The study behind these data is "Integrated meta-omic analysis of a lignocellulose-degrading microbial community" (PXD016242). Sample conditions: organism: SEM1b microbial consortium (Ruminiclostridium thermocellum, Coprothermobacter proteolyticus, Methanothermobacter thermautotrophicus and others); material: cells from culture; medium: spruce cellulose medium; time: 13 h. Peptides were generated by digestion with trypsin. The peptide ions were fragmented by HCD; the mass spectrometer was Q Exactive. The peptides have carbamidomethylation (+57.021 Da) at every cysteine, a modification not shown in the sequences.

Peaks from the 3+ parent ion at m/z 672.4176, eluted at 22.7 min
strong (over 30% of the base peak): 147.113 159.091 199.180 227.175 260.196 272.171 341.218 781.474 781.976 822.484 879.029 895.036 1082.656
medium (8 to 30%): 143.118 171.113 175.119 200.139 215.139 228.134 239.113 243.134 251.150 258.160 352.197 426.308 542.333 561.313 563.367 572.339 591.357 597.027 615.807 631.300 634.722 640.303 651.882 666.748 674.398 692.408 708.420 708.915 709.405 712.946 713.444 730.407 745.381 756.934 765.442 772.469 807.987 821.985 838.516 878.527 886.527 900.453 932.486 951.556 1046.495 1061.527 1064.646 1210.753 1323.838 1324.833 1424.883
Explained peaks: 147.11 -> y1; 260.20 -> y2; 1082.66 -> y9; 1210.75 -> y10; 1323.84 -> y11; 1424.88 -> y12; 712.95 -> y12++; 781.47 -> y13++; 895.04 -> y15++; 597.03 -> y15+++; 634.72 -> y16+++; 227.18 -> b2; 341.22 -> b3; 591.36 -> b5; 692.41 -> b6; 765.44 -> b13++; 821.99 -> b14++; 878.53 -> b15++; 1064.65 -> y9-H2O; 772.47 -> y13-H2O++; 886.53 -> y15-NH3++; 674.40 -> b6-H2O; 756.93 -> b13-NH3++; 199.18 -> a2; 563.37 -> a5; 200.14 -> internal IN-CO; 215.14 -> internal TI; 228.13 -> internal IN; 239.11 -> internal HT; 251.15 -> internal IH; 352.20 -> internal IHT; 713.44 -> y12++ isotope; 781.98 -> y13++ isotope; 879.03 -> b15++ isotope; 1324.83 -> y11 isotope
Best match: LINIHTIKPIDRDIIIK [confident]
Modifications: none
Chemical formula: C93H163N25O24
Calculated monoisotopic mass: 2014.2303 Da
Precursor error: +0.3 ppm
Bonds covered: 12 of 16
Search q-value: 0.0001
Protein match: Transketolase central region (Cthe_2705, A3DIX5)
Position in protein: 219-235
Organism: Acetivibrio thermocellus